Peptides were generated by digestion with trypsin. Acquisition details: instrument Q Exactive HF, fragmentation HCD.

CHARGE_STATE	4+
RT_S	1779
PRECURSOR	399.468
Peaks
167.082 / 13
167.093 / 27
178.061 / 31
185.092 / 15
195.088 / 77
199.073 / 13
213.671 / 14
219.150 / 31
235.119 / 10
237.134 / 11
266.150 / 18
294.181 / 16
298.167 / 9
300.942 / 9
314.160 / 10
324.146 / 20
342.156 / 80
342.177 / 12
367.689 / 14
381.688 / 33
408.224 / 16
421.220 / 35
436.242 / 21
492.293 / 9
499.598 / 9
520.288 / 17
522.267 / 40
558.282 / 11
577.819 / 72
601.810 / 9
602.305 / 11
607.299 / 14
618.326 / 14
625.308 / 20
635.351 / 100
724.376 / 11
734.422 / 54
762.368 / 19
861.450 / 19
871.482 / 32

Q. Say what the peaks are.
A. y_2+ +FK (294.181) | y_3+ +N (408.224) | y_4+ +N (522.267) | y_5+ +L (635.351) | y_6+ +V (734.422) | y_7+ +H (871.482) | y_7++ (436.242) | y_10++ +PSV (577.819) | b_6+ (625.308) | b_7+ +V (724.376) | y_5-NH3+ (618.326) | y_9-H2O++ (520.288) | b_6-H2O+ (607.299) | a_2+ (219.150) | int. PS-H2O (167.082) | int. GH-CO (167.093) | int. PS (185.092) | int. GH (195.088) | int. HP (235.119) | int. VH (237.134) | int. FGH (342.156) | int. LNN (342.177) | int. HPSV (421.220)

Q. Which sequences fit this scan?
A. VFGHPSVHVLNNFK
Est. probability: 0.99

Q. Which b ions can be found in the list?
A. b6 and b7.

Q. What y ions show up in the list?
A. y2, y3, y4, y5, y6, y7 and y10.